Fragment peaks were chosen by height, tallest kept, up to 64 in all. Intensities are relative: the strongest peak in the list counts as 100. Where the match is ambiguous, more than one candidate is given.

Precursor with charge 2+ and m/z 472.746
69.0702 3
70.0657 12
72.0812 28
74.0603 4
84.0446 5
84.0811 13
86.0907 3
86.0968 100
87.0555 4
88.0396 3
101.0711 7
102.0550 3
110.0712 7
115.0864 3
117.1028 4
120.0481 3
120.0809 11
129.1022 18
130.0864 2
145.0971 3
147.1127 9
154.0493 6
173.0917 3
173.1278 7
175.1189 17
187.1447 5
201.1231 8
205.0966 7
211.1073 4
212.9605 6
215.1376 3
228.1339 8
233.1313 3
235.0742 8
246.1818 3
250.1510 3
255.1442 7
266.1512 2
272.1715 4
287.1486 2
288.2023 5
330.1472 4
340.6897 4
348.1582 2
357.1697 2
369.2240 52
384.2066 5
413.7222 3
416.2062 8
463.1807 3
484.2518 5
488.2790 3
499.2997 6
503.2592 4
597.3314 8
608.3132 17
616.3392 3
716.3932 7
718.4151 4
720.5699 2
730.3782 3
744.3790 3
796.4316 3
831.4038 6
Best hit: ISM[Oxidation]IDPPR (moderate) / LSM[Oxidation]IDPPR (very low)
Observed mass: 943.477 Da
Matched peaks (top candidate):
* 175.1189 = y1
* 272.1715 = y2
* 369.2240 = y3
* 484.2518 = y4
* 597.3314 = y5
* 831.4038 = y7
* 416.2062 = y7 2+
* 201.1231 = b2
* 348.1582 = b3
* 255.1442 = y2-NH3
* 384.2066 = y7-CH4SO 2+
* 330.1472 = b3-H2O
* 173.1278 = a2
* 235.0742 = internal SM[Oxidation]
* 70.0657 = immonium P
* 86.0968 = immonium L/I
* 88.0396 = immonium D

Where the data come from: In terms of species, the sample is from Bos taurus. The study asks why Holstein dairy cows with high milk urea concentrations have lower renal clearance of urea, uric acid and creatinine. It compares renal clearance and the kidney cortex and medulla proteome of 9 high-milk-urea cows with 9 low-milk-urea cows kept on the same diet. Sample conditions: strain: German Holstein; material: kidney cortex and medulla; medium: total mixed ration, 15% crude protein. The proteins had been digested by trypsin. Data acquired on Q Exactive HF.